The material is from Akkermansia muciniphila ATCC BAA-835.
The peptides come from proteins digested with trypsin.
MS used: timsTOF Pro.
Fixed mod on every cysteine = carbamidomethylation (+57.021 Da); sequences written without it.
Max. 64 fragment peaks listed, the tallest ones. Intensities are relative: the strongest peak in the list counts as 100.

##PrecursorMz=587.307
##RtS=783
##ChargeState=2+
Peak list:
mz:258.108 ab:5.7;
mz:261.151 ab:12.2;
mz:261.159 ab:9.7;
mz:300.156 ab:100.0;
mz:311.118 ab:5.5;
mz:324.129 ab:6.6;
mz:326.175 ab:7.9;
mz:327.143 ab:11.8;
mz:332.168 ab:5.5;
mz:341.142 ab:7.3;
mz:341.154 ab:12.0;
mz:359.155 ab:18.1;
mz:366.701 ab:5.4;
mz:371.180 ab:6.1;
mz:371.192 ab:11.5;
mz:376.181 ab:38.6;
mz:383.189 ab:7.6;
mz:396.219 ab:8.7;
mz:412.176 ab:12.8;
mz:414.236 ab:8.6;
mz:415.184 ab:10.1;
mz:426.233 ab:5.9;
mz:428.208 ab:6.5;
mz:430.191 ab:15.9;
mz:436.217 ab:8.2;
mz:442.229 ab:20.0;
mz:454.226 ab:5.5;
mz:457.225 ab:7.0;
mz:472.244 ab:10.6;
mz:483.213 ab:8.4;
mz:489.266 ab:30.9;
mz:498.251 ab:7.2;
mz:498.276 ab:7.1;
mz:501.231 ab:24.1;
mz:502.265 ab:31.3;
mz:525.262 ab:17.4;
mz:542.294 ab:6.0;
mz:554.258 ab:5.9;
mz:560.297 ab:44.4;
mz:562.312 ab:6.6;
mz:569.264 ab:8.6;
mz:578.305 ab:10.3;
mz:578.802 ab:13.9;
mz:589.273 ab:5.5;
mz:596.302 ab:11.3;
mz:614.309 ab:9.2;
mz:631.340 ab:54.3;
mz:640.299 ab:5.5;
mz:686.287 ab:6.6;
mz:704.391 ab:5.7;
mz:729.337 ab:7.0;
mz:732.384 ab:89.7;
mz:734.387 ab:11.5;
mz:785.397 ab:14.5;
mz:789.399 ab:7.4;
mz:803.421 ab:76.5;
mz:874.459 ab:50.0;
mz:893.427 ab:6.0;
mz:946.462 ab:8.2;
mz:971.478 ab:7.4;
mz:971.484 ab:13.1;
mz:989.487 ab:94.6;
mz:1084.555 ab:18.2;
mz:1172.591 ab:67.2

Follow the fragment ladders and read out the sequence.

The precursor's neutral mass is 1172.599 Da, given m/z 587.307 and charge 2+.

y series, C-terminal end first, starting from the mass of water plus a proton (19.018):
y2 261.159: +242.141 = a gap that could be E + L/I, or K + N
y3 376.181: +115.022 = D
y4 489.266: +113.085 = L/I
y5 560.297: +71.031 = A
y6 631.340: +71.043 = A
y7 732.384: +101.044 = T
y8 803.421: +71.037 = A
y9 874.459: +71.038 = A
y10 989.487: +115.028 = D
The last y ion falls 184.12 short of MH+, which corresponds to a gap that could be A + L/I

Start at 1.007 (a proton) and follow the b series from the N-terminus:
b? 300.156: +299.149 = a gap that could be L/I + W
b? 371.192: +71.036 = A
b? 442.229: +71.037 = A
b? 614.309: +172.080 = a gap that could be A + T

Combined: [184.12 Da]DAATAALD[242.141 Da]. These steps give only the mass of each gap. Any L could be I.

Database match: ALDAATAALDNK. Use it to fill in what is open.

Gap 184.12 -> AL (184.121)
Gap 242.141 -> NK (242.138)
Peptide mass: 1172.604 Da (calculated).

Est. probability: 99%
Peak annotations: 300.156 b3, 989.487 y10, 732.384 y7, 803.421 y8, 631.340 y6, 874.459 y9, 560.297 y5, 376.181 y3, 489.266 y4, 442.229 b5, 1084.555 y11-H2O, 359.155 y3-NH3, 525.262 b6-H2O, 578.802 p-NH3^2, 371.192 b4, 596.302 b7-H2O, 472.244 y4-NH3, 578.305 p-H2O^2, 261.159 y2, 614.309 b7, 414.236 a5, 971.478 y10-H2O, 542.294 y5-H2O, 258.108 internal DAA, 366.701 y7^2